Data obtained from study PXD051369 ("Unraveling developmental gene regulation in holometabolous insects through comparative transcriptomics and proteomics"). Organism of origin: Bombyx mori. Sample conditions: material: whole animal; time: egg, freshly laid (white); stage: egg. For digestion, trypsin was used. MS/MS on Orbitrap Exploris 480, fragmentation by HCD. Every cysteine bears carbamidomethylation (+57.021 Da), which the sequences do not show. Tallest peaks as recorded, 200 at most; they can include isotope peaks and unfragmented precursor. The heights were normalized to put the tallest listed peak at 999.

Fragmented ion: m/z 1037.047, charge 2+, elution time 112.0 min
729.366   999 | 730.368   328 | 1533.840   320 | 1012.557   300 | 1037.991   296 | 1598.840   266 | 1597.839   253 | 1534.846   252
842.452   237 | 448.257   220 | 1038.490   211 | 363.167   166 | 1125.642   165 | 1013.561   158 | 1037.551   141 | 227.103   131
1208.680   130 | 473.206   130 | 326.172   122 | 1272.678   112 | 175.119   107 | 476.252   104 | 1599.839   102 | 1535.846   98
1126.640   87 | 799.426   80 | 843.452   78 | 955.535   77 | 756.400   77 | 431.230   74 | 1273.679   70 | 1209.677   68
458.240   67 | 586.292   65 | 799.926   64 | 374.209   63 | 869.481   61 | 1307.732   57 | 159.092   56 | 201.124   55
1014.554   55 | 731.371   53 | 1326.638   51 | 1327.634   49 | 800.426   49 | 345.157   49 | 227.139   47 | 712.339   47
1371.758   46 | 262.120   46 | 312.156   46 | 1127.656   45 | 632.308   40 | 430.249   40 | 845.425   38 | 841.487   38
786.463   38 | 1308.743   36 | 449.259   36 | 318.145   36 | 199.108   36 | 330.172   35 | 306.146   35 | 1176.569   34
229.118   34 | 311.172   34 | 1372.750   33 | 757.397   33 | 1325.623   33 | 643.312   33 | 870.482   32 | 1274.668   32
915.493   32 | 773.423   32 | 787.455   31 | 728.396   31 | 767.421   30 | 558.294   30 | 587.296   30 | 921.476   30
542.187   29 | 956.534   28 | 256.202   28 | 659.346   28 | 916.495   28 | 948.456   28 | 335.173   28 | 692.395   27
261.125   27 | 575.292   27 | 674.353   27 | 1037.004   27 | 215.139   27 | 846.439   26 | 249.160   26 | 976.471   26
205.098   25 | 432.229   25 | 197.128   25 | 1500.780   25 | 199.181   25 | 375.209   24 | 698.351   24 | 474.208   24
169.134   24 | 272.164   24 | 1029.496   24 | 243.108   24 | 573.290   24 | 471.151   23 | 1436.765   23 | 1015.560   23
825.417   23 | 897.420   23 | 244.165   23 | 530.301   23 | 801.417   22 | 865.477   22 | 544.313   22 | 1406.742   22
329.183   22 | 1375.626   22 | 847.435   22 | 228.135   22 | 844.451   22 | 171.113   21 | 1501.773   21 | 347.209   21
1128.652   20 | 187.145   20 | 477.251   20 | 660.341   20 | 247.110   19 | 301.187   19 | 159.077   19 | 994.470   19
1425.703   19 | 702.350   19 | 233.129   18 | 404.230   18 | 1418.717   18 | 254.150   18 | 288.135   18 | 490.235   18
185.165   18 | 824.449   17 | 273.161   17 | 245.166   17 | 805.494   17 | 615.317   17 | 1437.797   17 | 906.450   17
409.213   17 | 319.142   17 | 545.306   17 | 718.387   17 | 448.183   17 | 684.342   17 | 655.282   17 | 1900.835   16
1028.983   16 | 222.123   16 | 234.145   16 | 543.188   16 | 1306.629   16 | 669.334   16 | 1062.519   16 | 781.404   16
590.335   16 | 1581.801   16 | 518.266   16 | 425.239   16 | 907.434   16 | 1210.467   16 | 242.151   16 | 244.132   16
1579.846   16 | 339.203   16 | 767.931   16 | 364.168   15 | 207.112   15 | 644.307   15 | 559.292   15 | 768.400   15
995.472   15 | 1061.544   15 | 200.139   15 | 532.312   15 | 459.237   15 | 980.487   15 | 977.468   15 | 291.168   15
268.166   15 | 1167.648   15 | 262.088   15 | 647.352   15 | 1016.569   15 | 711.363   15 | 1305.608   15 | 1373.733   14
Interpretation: TGFGLPEVM[Oxidation]LGLLPGGGGTQR
Estimated probability: 99%
Modifications: oxidation on M9; Monoisotopic mass: 2072.0725 Da; Bonds covered: 17 of 20; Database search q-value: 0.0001; Protein: Trifunctional enzyme subunit alpha, mitochondrial (692820, Q2F686); Protein positions: 164-184; Organism: Bombyx mori; Precursor neutral mass: 2072.079 Da; Stretches of unproven order: T1-G2, T19-Q20
Annotated peaks: b2 159.077, int(GL) 171.113, y1 175.119, int(PE-28) 199.108, int(EV-28) 201.124, int(GF) 205.098, int(PE) 227.103, int(EV) 229.118, int(VM[Oxidation]) 247.110, int(GFG) 262.120, int(GLP) 268.166, b3-18 288.135, b3 306.146, int(PEV) 326.172, a4 335.173, b4-18 345.157, b4 363.167, b4 13C 364.168, y3 404.230, a5 448.257, a5 13C 449.259, b5-18 458.240, int(PEVM[Oxidation]) 473.206, int(PEVM[Oxidation]) 13C 474.208, b5 476.252, b5 13C 477.251, y5 518.266, y6 575.292, int(PEVM[Oxidation]L) 586.292, int(PEVM[Oxidation]L) 13C 587.296, y7 632.308, int(PEVM[Oxidation]LG) 643.312, a7 674.353, b7-18 684.342, b7 702.350, y8-18 711.363, y8-17 712.339, y8 729.366, y8 13C 730.368, y8 13C2 731.371, y16-64^2 767.421, a8 773.423, y16^2 799.426, y16^2 13C 799.926, y16^2 13C2 800.426, b8 801.417, y9-17 825.417, y9 842.452, y9 13C 843.452, y9 13C2 844.451, b9 948.456, y10 955.535, y10 13C 956.534, y11 1012.557, y11 13C 1013.561, b10 1061.544, y12 1125.642, y12 13C 1126.640, b12-64 1167.648, y13-64 1208.680, y13-64 13C 1209.677, y13 1272.678, y13 13C 1273.679, y14 1371.758, y14 13C 1372.750, y15 1500.780, y15 13C 1501.773, y16-64 1533.840, y16-64 13C 1534.846, y16-64 13C2 1535.846, y16 1597.839, y16 13C 1598.840, y16 13C2 1599.839